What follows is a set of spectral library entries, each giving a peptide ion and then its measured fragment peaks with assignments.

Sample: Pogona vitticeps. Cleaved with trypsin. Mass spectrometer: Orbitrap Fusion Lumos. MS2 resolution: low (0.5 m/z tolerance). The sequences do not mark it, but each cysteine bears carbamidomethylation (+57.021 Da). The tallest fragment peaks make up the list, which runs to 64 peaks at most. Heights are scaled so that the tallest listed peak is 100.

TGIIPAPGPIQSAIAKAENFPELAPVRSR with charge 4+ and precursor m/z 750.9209
169.2 ... 2
227.3 ... 1
272.3 ... 11 [b(3)]
337.4 ... 1
357.4 ... 2
365.4 ... 1
385.4 ... 2
399.8 ... 1
513.0 ... 1
574.6 ... 1
613.3 ... 13
630.9 ... 1
643.6 ... 2 [y(11)++]
655.3 ... 2
683.8 ... 1
689.6 ... 1
695.7 ... 2
708.6 ... 1
733.0 ... 1
743.7 ... 4 [y(13)++]
765.9 ... 12 [y(21)+++]
778.9 ... 1
784.5 ... 3 [y(22)+++]
785.2 ... 7 [b(17)-H2O++]
798.6 ... 1
807.4 ... 2 [y(14)++]
811.2 ... 4
817.3 ... 100
834.6 ... 2
840.9 ... 11 [y(24)+++]
843.3 ... 5 [y(15)++]
873.1 ... 8 [y(25)+++]
873.8 ... 3
899.8 ... 4 [y(16)++]
910.7 ... 3
935.3 ... 5 [y(17)++]
978.8 ... 10 [y(18)++]
1007.6 ... 1
1024.7 ... 2
1033.9 ... 3
1042.8 ... 12 [y(19)++]
1099.4 ... 3 [y(20)++]
1147.9 ... 8 [y(21)++]
1176.4 ... 10 [y(22)++]
1225.0 ... 16 [y(23)++]
1260.4 ... 3 [y(24)++]
Assignment confidence: 0.99